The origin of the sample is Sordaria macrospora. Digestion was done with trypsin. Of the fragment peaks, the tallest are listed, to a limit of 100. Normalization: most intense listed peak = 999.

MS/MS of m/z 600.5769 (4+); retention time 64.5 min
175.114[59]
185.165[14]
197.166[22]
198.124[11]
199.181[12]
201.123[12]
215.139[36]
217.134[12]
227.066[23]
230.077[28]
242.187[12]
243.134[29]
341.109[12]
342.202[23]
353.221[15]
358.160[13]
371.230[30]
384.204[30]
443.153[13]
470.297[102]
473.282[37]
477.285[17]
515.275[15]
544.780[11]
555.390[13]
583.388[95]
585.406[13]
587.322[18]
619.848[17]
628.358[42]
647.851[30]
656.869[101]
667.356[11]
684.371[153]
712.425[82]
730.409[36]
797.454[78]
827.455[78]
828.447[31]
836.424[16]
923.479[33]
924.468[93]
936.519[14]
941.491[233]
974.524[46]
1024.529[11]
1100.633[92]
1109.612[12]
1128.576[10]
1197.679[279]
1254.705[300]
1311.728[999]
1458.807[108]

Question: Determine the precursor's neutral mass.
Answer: 2398.278 Da = 4 × (m/z − 1.00728).

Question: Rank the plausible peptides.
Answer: KLEVLEDNFGGPFRLPNGQIR
Estimated probability: 0.99

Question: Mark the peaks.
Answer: [(473.282, "y4"), (587.322, "y5"), (684.371, "y6"), (797.454, "y7"), (477.285, "y8 2+"), (1100.633, "y9"), (1197.679, "y10"), (1254.705, "y11"), (1311.728, "y12"), (1458.807, "y13"), (242.187, "b2"), (371.230, "b3"), (470.297, "b4"), (583.388, "b5"), (712.425, "b6"), (827.455, "b7"), (941.491, "b8"), (544.780, "b9 2+"), (667.356, "y6-NH3"), (936.519, "y8-NH3"), (647.851, "y12-NH3 2+"), (353.221, "b3-H2O"), (923.479, "b8-H2O"), (924.468, "b8-NH3"), (1128.576, "b10-NH3"), (555.390, "a5"), (215.139, "int LE-CO"), (230.077, "int DN"), (243.134, "int LE"), (342.202, "int LEV"), (358.160, "int LED")]

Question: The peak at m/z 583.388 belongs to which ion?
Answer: m/z 583.388 corresponds to b5, i.e. the first 5 residues (KLEVL), charge 1+.